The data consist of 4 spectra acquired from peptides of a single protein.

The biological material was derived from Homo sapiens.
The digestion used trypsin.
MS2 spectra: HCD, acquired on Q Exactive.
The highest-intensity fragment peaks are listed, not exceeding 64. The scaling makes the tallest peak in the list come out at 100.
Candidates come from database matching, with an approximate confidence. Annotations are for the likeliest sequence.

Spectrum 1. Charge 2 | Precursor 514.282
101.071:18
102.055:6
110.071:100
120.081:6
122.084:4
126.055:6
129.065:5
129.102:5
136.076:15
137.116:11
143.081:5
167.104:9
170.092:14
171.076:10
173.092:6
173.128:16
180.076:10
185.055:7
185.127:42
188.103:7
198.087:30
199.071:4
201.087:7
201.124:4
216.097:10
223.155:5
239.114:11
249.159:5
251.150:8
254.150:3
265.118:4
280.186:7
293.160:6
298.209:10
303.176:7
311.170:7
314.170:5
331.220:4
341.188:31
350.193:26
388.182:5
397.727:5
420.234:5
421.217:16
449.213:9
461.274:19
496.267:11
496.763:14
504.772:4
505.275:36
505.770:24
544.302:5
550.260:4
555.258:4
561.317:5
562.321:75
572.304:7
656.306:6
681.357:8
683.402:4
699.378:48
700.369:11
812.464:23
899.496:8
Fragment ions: y1 +R[+10.0083] at 185.127, y2 +L at 298.209, y3 +Y at 461.274, y4 +T at 562.321, y5 +H at 699.378, y5++ at 350.193, y6 +L at 812.464, y7 +S at 899.496, b2 +QS at 216.097, y5-H2O++ at 341.188, y6-H2O++ at 397.727, b2-H2O at 198.087, b2-NH3 at 199.071, b3-H2O at 311.170, b4-NH3 at 449.213, b5-NH3 at 550.260, a1 at 101.071, a2 at 188.103, precursor-H2O++ at 505.275, precursor-NH3++ at 505.770, internal SL-CO at 173.128, internal SL at 201.124, internal LH-CO at 223.155, internal HT at 239.114, internal LH at 251.150, internal TY at 265.118, imm H at 110.071, imm Y at 136.076
Possible identities:
1. QSLHTYLR[+10.0083] 99%

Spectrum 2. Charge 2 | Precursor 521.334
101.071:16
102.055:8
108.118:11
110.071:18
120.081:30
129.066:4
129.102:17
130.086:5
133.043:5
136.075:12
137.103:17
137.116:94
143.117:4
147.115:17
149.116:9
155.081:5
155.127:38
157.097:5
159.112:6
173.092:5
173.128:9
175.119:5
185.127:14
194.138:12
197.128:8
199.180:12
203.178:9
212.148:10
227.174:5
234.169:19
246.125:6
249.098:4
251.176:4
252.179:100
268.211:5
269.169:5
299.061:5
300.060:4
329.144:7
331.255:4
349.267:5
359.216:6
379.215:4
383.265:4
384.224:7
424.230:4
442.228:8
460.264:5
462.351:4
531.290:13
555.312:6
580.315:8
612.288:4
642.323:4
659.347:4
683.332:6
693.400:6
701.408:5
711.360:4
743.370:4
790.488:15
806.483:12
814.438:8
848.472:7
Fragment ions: y1 +K[+8.0142] at 155.127, y2 +P at 252.179, y4 +GD at 424.230, y6 +GV at 580.315, y7 +L at 693.400, y8 +L at 806.483, b3 +K[+8.0142]VL at 349.267, b4 +L at 462.351, b8 at 790.488, y1-H2O at 137.116, y2-H2O at 234.169, b3-H2O at 331.255, internal GVGD at 329.144, internal VLLG at 383.265
Possible identities:
1. K[+8.0142]VLLGVGDPK[+8.0142] 99%

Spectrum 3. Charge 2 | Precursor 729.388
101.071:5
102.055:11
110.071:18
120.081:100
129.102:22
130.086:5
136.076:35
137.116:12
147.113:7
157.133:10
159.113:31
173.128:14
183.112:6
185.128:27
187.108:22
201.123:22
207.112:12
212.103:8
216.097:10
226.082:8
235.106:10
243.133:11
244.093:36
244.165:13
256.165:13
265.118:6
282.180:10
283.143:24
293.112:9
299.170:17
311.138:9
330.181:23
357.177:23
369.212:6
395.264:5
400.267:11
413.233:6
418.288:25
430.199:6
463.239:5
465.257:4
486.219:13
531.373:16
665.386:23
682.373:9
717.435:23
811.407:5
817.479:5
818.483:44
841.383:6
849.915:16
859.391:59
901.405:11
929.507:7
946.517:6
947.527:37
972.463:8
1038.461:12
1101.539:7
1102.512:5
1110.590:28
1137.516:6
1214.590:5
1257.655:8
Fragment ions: y3 +PR[+10.0083]K[+8.0142] at 418.288, y4 +I at 531.373, y6 +GE at 717.435, y7 +T at 818.483, y8 +E at 947.527, y9 +Y at 1110.590, y10 +F at 1257.655, b2 +LS at 201.123, y1-H2O at 137.116, y8-H2O at 929.507, y8-H2O++ at 465.257, b2-H2O at 183.112, b3-H2O at 330.181, a2 at 173.128, imm E at 102.055, imm F at 120.081, imm Y at 136.076
Possible identities:
1. LSFYETGEIPR[+10.0083]K[+8.0142] 99%

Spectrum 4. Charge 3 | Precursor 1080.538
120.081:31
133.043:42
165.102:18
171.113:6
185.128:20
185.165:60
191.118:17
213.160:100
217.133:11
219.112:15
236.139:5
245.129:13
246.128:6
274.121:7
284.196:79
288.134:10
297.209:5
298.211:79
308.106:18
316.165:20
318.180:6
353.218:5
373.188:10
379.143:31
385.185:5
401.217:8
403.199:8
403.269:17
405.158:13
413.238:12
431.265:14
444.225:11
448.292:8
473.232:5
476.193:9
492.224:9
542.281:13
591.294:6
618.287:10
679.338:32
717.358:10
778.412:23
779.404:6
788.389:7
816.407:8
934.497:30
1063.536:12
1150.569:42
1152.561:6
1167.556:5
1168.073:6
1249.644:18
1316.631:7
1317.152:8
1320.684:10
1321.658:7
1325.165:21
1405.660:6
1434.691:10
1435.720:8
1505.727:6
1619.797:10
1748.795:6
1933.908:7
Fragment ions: y1 +R[+10.0083] at 185.128, y2 +L at 298.211, y3 +D at 413.238, y4 +E at 542.281, y5 +H at 679.338, y6 +V at 778.412, y8 +GV at 934.497, y9 +E at 1063.536, y10 +S at 1150.569, y11 +V at 1249.644, y12 +A at 1320.684, y15 +NAN at 1619.797, y25++ at 1325.165, b2 +LV at 213.160, b3 +A at 284.196, b4 +F at 431.265, b5 +C[+57.0215] at 591.294, y25-NH3++ at 1316.631, y28-NH3++ at 1505.727, b27-NH3++ at 1405.660, a2 at 185.165, a4 at 403.269, internal VA at 171.113, internal AF-CO at 191.118, internal PF-CO at 217.133, internal AF at 219.112, internal PF at 245.129, internal FC[+57.0215] at 308.106, internal PFA at 316.165, internal VAF at 318.180, internal AFC[+57.0215] at 379.143, internal PFAS at 403.199, internal FC[+57.0215]P at 405.158, internal AFC[+57.0215]P at 476.193, internal PFASSQ at 618.287, imm F at 120.081, imm C(cam) at 133.043
Possible identities:
1. LVAFC[+57.0215]PFASSQVALENANAVSEGVVHEDLR[+10.0083] 99%

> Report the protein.
Nucleolar protein 56 (NOP56, O00567).

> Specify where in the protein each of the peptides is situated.
LVAFCPFASSQVALENANAVSEGVVHEDLR (48-77), KVLLGVGDPK (90-99), QSLHTYLR (279-286), LSFYETGEIPRK (405-416).

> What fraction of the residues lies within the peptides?
60 of its 594 residues (10%).